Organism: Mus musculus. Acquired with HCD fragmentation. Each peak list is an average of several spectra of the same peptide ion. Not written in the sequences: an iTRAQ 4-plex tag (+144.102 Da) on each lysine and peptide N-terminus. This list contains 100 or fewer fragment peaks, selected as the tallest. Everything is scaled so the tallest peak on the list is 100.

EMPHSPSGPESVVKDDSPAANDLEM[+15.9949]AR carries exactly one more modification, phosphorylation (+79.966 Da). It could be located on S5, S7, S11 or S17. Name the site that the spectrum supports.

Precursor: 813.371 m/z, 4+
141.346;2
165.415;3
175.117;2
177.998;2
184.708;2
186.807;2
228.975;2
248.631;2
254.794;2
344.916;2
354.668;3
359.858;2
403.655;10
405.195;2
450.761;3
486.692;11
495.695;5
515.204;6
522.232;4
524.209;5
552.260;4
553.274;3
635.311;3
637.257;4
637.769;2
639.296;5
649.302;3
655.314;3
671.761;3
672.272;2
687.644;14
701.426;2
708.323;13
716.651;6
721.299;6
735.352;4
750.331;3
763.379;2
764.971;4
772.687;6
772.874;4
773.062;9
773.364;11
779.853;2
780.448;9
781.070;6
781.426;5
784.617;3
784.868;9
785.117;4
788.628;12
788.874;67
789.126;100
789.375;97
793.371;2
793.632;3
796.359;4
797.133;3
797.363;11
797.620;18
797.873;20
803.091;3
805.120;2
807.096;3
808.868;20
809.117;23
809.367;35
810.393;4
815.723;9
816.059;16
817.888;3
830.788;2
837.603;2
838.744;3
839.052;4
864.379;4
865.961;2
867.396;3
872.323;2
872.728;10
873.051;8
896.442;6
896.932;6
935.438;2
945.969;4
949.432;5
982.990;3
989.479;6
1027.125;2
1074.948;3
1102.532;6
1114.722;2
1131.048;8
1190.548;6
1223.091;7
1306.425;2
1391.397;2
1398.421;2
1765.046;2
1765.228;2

S5 fits b5 2+ at 403.655, y22 3+ at 815.723 and y22 2+ at 1223.091; the alternative, S7, fails to. On the basis of b5 2+ at 403.655, y22 3+ at 815.723 and y20 2+ at 1131.048, the site that fits is S5, not S11. Looking at b5 2+ at 403.655, b16 3+ at 687.644 and y22 3+ at 815.723, the match is with S5, not with S17. EMPHS[+79.9663]PSGPESVVKDDSPAANDLEM[+15.9949]AR, with S5 as the site.

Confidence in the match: high, 99%
Peak identities: 175.117 is y1 | 354.668 is b5-H3PO4 2+ | 403.655 is b5 2+ | 405.195 is b2 | 486.692 is b7-H2O 2+ | 495.695 is b7 2+ | 515.204 is b8-H2O 2+ | 522.232 is y4 | 524.209 is b8 2+ | 552.260 is y10 2+ | 635.311 is y5 | 637.257 is b10 2+ | 637.769 is b10 2+ iso1 | 639.296 is b4 | 649.302 is b15 3+ | 671.761 is b11-H2O 2+ | 672.272 is b11-H2O 2+ iso1 | 687.644 is b16 3+ | 708.323 is b5-H3PO4 | 716.651 is b17 3+ | 721.299 is b12-H2O 2+ | 735.352 is y19 3+ | 750.331 is y6 | 772.687 is b19 3+ | 779.853 is b13 2+ | 788.874 is precursor-H3PO4 4+ | 789.126 is precursor-H3PO4 4+ iso1 | 789.375 is precursor-H3PO4 4+ iso2 | 796.359 is b20 3+ | 797.363 is precursor-CH4SO 4+ | 797.620 is precursor-CH4SO 4+ iso1 | 797.873 is precursor-CH4SO 4+ iso2 | 808.868 is precursor-H2O 4+ | 809.117 is precursor-NH3 4+ | 809.367 is precursor-NH3 4+ iso1 | 815.723 is y22 3+ | 816.059 is y22 3+ iso1 | 864.379 is y7 | 872.728 is b22 3+ | 873.051 is b22 3+ iso1 | 896.442 is y15 2+ | 896.932 is y15 2+ iso1 | 935.438 is y8 | 945.969 is y16 2+ | 949.432 is y25 3+ | 989.479 is y17 2+ | 1102.532 is y19 2+ | 1131.048 is y20 2+ | 1190.548 is y11 | 1223.091 is y22 2+